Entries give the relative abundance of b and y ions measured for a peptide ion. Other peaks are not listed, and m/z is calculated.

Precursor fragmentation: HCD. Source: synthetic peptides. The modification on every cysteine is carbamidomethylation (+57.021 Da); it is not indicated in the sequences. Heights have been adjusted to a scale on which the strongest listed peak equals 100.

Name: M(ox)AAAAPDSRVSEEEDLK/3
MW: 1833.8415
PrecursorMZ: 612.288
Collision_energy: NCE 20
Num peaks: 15
147.113 2 y1+
219.080 40 b2+
260.197 12 y2+
290.117 22 b3+
361.154 13 b4+
432.191 18 b5+
596.296 53 y10++
644.271 8 b7+
702.336 57 y12++
737.855 46 y13++
773.373 100 y14++
788.333 12 b15++
808.892 95 y15++
844.410 13 y16++
849.384 3 y7+

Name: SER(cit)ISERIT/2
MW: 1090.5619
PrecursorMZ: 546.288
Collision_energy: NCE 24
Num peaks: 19
120.066 12 y1+
217.082 48 b2+
233.150 9 y2+
359.708 1 y6++
374.167 49 b3+
389.251 9 y3+
430.217 39 b7++
438.251 43 y7++
486.759 21 b8++
487.251 28 b4+
502.772 3 y8++
518.293 14 y4+
574.283 2 b5+
605.325 100 y5+
703.326 1 b6+
718.409 67 y6+
859.427 19 b7+
875.495 14 y7+
972.511 5 b8+

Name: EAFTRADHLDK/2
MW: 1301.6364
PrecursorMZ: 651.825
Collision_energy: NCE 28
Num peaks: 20
147.113 20 y1+
201.087 7 b2+
262.140 51 y2+
375.224 18 y3+
464.717 30 b8++
512.283 36 y4+
521.259 14 b9++
551.786 9 y9++
578.773 100 b10++
587.304 15 y10++
605.304 3 b5+
676.341 2 b6+
698.347 2 y6+
791.368 64 b7+
854.448 1 y7+
928.427 32 b8+
955.496 5 y8+
1041.511 36 b9+
1102.564 5 y9+
1156.538 22 b10+

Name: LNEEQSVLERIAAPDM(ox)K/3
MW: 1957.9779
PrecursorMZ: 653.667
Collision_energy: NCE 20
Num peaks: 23
228.134 44 b2+
294.148 15 y2+
357.177 14 b3+
459.247 5 y8++
486.219 9 b4+
506.228 11 y4+
523.769 9 y9++
577.265 11 y5+
580.311 22 y10++
599.807 6 b10++
614.278 6 b5+
629.845 9 y11++
656.349 9 b11++
673.361 33 y12++
691.867 10 b12++
727.386 9 b13++
737.390 36 y13++
761.386 1 y7+
800.378 2 b7+
801.911 39 y14++
833.426 8 b15++
866.433 100 y15++
923.454 29 y16++

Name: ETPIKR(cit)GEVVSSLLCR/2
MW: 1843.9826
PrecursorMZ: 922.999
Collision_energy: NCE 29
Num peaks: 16
175.119 3 y1+
231.098 3 b2+
328.150 8 b3+
335.150 3 y2+
441.234 4 b4+
448.234 4 y3+
702.885 17 y12++
735.382 16 y6+
807.953 57 y14++
834.450 15 y7+
858.477 8 y15++
933.519 15 y8+
1062.561 8 y9+
1119.583 100 y10+
1276.668 22 y11+
1404.763 4 y12+

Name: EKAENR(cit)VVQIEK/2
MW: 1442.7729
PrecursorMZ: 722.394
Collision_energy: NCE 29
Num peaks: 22
147.113 61 y1+
258.145 74 b2+
276.155 80 y2+
329.182 48 b3+
389.239 59 y3+
458.225 21 b4+
464.248 6 b8++
517.298 88 y4+
528.278 15 b9++
616.366 85 y5+
649.341 5 b11++
657.872 29 y11++
715.435 100 y6+
828.421 6 b7+
872.520 20 y7+
927.489 19 b8+
986.563 51 y8+
1055.548 30 b9+
1115.605 38 y9+
1168.632 19 b10+
1186.643 81 y10+
1297.675 15 b11+

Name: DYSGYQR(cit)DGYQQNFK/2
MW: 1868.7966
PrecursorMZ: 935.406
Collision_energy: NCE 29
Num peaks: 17
147.113 17 y1+
279.098 40 b2+
294.181 27 y2+
366.130 12 b3+
408.224 35 y3+
423.151 24 b4+
436.183 10 b7++
536.283 33 y4+
586.214 22 b5+
664.341 32 y5+
714.273 12 b6+
827.405 13 y6+
884.426 56 y7+
999.453 100 y8+
1156.538 21 y9+
1284.597 13 y10+
1504.682 3 y12+

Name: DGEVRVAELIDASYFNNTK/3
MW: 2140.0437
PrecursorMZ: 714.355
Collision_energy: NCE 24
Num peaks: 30
147.113 2 y1+
248.160 3 y2+
302.098 2 b3+
362.203 6 y3+
393.693 7 y6++
428.712 18 b8++
437.209 3 y7++
472.727 2 y8++
476.246 21 y4+
485.254 73 b9++
530.241 2 y9++
541.796 23 b10++
557.268 3 b5+
586.783 6 y10++
599.309 58 b11++
623.315 63 y5+
634.828 22 b12++
656.336 2 b6+
678.344 14 b13++
727.373 13 b7+
786.378 57 y6+
856.416 53 b8+
873.410 67 y7+
944.447 32 y8+
969.500 100 b9+
1059.474 86 y9+
1082.584 22 b10+
1172.558 9 y10+
1197.611 11 b11+
1268.648 3 b12+